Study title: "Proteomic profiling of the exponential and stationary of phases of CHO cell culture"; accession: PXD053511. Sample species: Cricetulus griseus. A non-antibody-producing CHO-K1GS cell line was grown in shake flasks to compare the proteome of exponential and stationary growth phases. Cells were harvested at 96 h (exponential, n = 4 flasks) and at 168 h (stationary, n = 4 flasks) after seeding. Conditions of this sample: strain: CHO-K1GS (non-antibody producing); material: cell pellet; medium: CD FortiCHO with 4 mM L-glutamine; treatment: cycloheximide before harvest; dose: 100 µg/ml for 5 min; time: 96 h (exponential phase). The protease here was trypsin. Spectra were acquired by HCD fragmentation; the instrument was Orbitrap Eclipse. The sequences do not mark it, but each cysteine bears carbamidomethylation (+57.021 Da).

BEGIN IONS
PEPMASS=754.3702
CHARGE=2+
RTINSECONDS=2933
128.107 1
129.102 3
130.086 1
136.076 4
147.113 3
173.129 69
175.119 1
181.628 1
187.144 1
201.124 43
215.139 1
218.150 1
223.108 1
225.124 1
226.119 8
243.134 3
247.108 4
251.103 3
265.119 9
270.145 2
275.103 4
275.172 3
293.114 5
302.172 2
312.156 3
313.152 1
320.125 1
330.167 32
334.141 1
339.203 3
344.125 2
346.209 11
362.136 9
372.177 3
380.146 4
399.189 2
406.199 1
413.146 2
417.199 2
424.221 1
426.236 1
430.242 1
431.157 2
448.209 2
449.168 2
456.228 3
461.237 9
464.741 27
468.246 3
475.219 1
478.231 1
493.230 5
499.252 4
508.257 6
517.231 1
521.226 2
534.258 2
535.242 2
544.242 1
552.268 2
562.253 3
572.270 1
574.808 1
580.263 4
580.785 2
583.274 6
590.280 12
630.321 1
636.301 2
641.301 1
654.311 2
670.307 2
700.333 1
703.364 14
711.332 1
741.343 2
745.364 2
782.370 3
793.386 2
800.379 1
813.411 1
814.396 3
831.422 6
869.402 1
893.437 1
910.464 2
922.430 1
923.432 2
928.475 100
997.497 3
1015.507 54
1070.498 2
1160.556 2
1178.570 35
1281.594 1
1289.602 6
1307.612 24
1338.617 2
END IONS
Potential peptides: {"SIEYSPQLEDAGAK": "confident, 99%"}
Modified residues: none
Calculated monoisotopic mass: 1506.7202 Da
Explained intensity: 89%
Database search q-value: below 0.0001
Fragment matches:
- y1+, 147.113
- y2+, 218.150
- y3+, 275.172
- y4+, 346.209
- y5+, 461.237
- y6+, 590.280
- y7+, 703.364
- y8+, 831.422
- y9+, 928.475
- y9++, 464.741
- y10+, 1015.507
- y10++, 508.257
- y11+, 1178.570
- y12+, 1307.612
- y12++, 654.311
- b2+, 201.124
- b3+, 330.167
- b4+, 493.230
- b5+, 580.263
- y1-H2O+, 129.102
- y1-NH3+, 130.086
- y6-H2O+, 572.270
- y8-H2O+, 813.411
- y8-NH3+, 814.396
- y9-H2O+, 910.464
- y9-NH3++, 456.228
- y10-H2O+, 997.497
- y10-H2O++, 499.252
- y11-H2O+, 1160.556
- y11-H2O++, 580.785
- y12-H2O+, 1289.602
- b3-H2O+, 312.156
- b4-H2O+, 475.219
- b5-H2O+, 562.253
- a2+, 173.129
- a3+, 302.172
- a5+, 552.268
- prec-H2O++, 745.364
- int(IE-CO), 215.139
- int(YS-CO), 223.108
- int(IE-H2O), 225.124
- int(PQ), 226.119
- int(IE), 243.134
- int(YS), 251.103
- int(EY-CO), 265.119
- int(EY-H2O), 275.103
- int(EY), 293.114
- int(SPQ), 313.152
- int(PQL), 339.203
- int(EYS-H2O), 362.136
- int(EYS), 380.146
- int(IEY), 406.199
- int(SPQL), 426.236
- int(PQLE), 468.246
- int(PQLED), 583.274
- imm. Y, 136.076